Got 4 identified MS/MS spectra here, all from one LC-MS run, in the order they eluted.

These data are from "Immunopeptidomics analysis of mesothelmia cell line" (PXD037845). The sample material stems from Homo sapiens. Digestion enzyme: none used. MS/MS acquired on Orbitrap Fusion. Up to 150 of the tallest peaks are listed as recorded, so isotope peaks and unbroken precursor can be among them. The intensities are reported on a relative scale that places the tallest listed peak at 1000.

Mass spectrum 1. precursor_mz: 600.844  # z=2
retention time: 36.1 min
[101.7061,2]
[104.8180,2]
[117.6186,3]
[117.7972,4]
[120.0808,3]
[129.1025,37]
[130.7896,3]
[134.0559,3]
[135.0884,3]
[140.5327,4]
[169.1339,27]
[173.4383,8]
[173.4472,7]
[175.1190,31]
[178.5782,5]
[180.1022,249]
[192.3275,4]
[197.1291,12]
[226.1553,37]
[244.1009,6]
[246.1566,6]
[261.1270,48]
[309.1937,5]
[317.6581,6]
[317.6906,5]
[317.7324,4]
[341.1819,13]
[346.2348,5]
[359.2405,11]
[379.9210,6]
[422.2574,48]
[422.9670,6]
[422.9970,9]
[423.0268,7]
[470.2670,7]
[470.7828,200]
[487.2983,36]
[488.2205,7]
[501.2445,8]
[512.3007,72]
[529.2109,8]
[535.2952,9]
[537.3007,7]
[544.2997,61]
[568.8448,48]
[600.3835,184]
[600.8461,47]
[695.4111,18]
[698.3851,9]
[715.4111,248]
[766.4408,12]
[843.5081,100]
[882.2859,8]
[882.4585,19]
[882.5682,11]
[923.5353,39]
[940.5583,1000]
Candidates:
#1 IM[Oxidation]PKDIQLAR (confidence 0.99)
Peak labels: 175.1190 y1 | 197.1291 b2-64 | 226.1553 internal-PK | 246.1566 y2 | 261.1270 b2 | 341.1819 internal-PKD | 359.2405 y3 | 422.2574 y7(2+) | 470.7828 y8(2+) | 487.2983 y4 | 488.2205 internal-M[Oxidation]PKD | 512.3007 y9-64(2+) | 535.2952 y9-18(2+) | 537.3007 b5-64 | 544.2997 y9(2+) | 568.8448 prec-64(2+) | 600.8461 prec(2+) | 695.4111 internal-PKDIQL | 698.3851 y6-17 | 715.4111 y6 | 843.5081 y7 | 923.5353 y8-17 | 940.5583 y8

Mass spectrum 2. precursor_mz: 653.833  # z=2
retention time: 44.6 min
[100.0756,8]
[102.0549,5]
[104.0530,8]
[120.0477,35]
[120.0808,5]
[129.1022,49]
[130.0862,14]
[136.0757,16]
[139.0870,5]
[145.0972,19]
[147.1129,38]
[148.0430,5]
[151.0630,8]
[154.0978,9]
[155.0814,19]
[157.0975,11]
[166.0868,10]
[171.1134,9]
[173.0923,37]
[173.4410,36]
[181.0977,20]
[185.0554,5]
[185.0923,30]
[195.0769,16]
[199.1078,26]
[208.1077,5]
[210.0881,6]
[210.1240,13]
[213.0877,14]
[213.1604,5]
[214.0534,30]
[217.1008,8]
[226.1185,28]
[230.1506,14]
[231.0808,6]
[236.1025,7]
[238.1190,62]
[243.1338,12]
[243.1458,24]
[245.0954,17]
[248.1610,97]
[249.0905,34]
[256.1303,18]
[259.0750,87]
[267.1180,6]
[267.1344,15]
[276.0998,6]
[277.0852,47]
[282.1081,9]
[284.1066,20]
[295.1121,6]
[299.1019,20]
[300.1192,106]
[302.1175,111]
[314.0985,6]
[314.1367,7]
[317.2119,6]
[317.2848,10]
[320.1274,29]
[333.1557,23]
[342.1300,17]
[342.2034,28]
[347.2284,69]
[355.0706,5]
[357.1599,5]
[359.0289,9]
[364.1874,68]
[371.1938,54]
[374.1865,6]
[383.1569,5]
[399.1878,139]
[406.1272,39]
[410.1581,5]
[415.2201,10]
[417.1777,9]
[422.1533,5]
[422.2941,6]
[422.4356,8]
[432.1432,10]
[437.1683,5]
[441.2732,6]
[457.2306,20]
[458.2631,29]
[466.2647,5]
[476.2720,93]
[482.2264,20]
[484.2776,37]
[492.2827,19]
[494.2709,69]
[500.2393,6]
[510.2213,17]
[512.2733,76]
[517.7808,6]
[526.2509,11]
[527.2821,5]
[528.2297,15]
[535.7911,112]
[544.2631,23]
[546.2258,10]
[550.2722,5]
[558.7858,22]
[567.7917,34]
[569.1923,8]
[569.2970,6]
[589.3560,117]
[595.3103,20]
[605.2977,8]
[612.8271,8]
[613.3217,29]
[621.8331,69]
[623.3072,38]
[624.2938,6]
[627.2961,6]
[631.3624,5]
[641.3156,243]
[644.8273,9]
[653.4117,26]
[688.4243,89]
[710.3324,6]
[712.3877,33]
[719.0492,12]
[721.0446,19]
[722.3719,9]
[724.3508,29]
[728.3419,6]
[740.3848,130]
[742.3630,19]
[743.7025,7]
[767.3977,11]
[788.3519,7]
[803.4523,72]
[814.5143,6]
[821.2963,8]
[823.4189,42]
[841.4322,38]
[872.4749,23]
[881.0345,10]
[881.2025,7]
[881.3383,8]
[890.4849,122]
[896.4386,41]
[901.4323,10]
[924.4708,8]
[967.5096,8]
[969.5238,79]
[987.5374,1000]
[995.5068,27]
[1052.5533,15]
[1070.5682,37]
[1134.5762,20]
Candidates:
#1 ATM[Oxidation]PSDVLEVTK (confidence 0.99)
Peak labels: 102.0549 immonium E | 104.0530 immonium M | 129.1022 y1-18 | 130.0862 y1-17 | 145.0972 a2 | 147.1129 y1 | 155.0814 b2-18 | 157.0975 internal-PS-28 | 173.0923 b2 | 185.0923 internal-PS | 213.1604 internal-VL | 217.1008 internal-M[Oxidation]P-28 | 230.1506 y2-18 | 231.0808 internal-TM[Oxidation]-18 | 243.1338 internal-LE | 245.0954 internal-M[Oxidation]P | 248.1610 y2 | 249.0905 internal-TM[Oxidation] | 256.1303 b3-64 | 282.1081 internal-PSD-18 | 300.1192 internal-PSD | 302.1175 b3-18 | 320.1274 b3 | 342.2034 internal-VLE | 347.2284 y3 | 399.1878 internal-PSDV | 415.2201 internal-SDVL | 417.1777 b4 | 441.2732 internal-VLEV | 457.2306 internal-DVLE | 458.2631 y4-18 | 476.2720 y4 | 494.2709 y9(2+) | 512.2733 internal-PSDVL | 535.7911 y10-64(2+) | 558.7858 y10-18(2+) | 567.7917 y10(2+) | 589.3560 y5 | 621.8331 prec-64(2+) | 641.3156 internal-PSDVLE | 644.8273 prec-18(2+) | 688.4243 y6 | 767.3977 b8-64 | 803.4523 y7 | 872.4749 y8-18 | 890.4849 y8 | 896.4386 b9-64 | 969.5238 y9-18 | 987.5374 y9 | 995.5068 b10-64 | 1070.5682 y10-64 | 1134.5762 y10

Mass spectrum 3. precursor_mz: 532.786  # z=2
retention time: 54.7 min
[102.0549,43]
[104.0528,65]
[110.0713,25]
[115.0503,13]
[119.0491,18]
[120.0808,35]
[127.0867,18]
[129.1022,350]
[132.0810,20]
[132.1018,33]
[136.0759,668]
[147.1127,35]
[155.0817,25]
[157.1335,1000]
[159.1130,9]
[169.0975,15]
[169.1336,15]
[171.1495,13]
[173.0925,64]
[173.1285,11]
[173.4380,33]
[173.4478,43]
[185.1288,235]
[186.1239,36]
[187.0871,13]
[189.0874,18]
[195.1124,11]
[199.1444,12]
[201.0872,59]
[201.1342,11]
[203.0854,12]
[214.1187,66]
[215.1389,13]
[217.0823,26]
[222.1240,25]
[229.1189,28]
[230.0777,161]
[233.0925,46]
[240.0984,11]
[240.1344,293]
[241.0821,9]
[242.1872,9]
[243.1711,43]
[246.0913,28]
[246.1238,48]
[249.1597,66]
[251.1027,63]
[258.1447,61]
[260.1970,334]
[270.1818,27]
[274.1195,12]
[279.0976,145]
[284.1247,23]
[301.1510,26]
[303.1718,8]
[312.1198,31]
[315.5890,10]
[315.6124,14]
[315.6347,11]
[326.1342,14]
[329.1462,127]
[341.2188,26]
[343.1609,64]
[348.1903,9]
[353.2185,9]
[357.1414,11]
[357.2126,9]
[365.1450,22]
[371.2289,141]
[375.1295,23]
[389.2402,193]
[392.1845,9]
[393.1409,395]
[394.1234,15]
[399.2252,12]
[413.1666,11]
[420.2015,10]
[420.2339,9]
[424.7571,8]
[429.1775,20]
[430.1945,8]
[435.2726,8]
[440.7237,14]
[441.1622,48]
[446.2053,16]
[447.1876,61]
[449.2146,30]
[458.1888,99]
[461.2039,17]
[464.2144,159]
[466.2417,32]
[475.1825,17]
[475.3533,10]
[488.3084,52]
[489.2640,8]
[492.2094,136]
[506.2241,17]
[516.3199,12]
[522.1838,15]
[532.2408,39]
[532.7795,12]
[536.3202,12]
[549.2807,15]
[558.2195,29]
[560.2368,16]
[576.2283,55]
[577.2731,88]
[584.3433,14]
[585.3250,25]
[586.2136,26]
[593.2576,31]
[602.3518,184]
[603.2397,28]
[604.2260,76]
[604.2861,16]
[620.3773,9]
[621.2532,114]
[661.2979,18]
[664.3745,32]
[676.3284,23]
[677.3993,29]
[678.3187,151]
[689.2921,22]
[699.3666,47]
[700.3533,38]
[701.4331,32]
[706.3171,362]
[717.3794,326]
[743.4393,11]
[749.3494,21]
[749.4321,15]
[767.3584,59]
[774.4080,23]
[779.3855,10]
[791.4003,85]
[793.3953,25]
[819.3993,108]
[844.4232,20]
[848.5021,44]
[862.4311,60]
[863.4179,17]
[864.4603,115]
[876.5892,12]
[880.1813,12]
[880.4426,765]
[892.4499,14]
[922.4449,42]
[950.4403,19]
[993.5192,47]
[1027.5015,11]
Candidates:
#1 ALYDNVEKL (confidence 0.99)
Peak labels: 102.0549 immonium E | 132.1018 y1 | 136.0759 immonium Y | 157.1335 a2 | 185.1288 b2 | 186.1239 internal-NV-28 | 214.1187 internal-NV | 229.1189 internal-VE | 230.0777 internal-DN | 240.1344 internal-EK-18 | 242.1872 y2-18 | 243.1711 y2-17 | 251.1027 internal-YD-28 | 258.1447 internal-EK | 260.1970 y2 | 279.0976 internal-YD | 329.1462 internal-DNV | 343.1609 internal-NVE | 348.1903 b3 | 357.2126 internal-VEK | 371.2289 y3-18 | 389.2402 y3 | 392.1845 internal-LYD | 393.1409 internal-YDN | 440.7237 y7(2+) | 458.1888 internal-DNVE | 488.3084 y4 | 492.2094 internal-YDNV | 506.2241 internal-LYDN | 560.2368 b5-17 | 584.3433 y5-18 | 585.3250 y5-17 | 602.3518 y5 | 676.3284 b6 | 699.3666 y6-18 | 700.3533 y6-17 | 717.3794 y6 | 862.4311 y7-18 | 863.4179 y7-17 | 880.4426 y7 | 993.5192 y8

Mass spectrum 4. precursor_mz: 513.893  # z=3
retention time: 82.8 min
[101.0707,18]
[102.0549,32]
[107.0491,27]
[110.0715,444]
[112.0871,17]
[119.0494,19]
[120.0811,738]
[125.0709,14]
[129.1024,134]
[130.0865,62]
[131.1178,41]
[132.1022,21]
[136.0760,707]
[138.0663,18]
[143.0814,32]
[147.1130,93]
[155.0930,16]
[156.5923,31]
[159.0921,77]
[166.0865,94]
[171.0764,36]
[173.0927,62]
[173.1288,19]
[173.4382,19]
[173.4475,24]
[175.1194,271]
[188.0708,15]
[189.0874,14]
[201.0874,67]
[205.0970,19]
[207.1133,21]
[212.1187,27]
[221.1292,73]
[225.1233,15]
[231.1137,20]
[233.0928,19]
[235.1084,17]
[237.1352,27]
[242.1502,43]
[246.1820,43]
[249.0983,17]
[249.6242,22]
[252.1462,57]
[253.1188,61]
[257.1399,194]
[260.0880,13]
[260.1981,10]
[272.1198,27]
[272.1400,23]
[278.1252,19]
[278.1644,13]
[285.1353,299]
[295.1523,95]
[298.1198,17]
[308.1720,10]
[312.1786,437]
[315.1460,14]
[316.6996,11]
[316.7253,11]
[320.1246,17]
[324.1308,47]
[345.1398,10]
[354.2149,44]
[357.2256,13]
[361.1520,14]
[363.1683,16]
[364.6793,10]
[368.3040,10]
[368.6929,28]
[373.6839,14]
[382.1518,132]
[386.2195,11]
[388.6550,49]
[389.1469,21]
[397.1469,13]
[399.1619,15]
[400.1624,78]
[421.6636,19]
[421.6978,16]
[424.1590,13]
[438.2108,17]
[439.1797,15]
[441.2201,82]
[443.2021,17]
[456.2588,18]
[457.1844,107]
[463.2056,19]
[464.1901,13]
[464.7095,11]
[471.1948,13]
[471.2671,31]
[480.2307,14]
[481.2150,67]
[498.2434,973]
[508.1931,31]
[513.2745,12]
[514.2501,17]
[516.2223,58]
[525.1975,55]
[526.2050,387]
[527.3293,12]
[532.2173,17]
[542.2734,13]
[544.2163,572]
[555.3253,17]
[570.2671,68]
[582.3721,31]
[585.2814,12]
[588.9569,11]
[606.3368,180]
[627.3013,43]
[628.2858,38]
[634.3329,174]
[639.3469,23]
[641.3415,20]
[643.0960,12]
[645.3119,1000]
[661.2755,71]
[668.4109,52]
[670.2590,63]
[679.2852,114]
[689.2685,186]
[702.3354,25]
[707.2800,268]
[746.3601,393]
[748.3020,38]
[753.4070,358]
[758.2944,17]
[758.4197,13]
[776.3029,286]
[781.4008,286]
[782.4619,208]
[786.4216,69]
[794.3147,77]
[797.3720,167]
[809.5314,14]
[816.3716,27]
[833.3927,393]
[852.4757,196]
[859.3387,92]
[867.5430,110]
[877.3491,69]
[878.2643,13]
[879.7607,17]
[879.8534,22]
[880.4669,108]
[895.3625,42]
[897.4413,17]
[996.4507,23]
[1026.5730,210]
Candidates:
#1 HFDGSYSTFGEHR (confidence 0.99)
Peak labels: 102.0549 immonium E | 110.0715 immonium H | 112.0871 immonium R-17 | 120.0811 immonium F | 136.0760 immonium Y | 156.5923 y2(2+) | 171.0764 internal-ST-18 | 175.1194 y1 | 189.0874 internal-ST | 205.0970 internal-FG | 249.6242 y4(2+) | 257.1399 a2 | 260.0880 internal-DGS | 285.1353 b2 | 295.1523 y2-17 | 312.1786 y2 | 320.1246 internal-FDG | 324.1308 internal-GEH | 345.1398 b6-18(2+) | 364.6793 y6-18(2+) | 373.6839 y6(2+) | 382.1518 b3-18 | 388.6550 b7-18(2+) | 400.1624 b3 | 441.2201 y3 | 457.1844 b4 | 480.2307 y4-18 | 481.2150 y4-17 | 498.2434 y4 | 516.2223 a5 | 526.2050 b5-18 | 544.2163 b5 | 627.3013 y5-18 | 628.2858 y5-17 | 645.3119 y5 | 679.2852 a6 | 689.2685 b6-18 | 707.2800 b6 | 746.3601 y6 | 776.3029 b7-18 | 794.3147 b7 | 816.3716 y7-17 | 833.3927 y7 | 877.3491 b8-18 | 895.3625 b8 | 996.4507 y8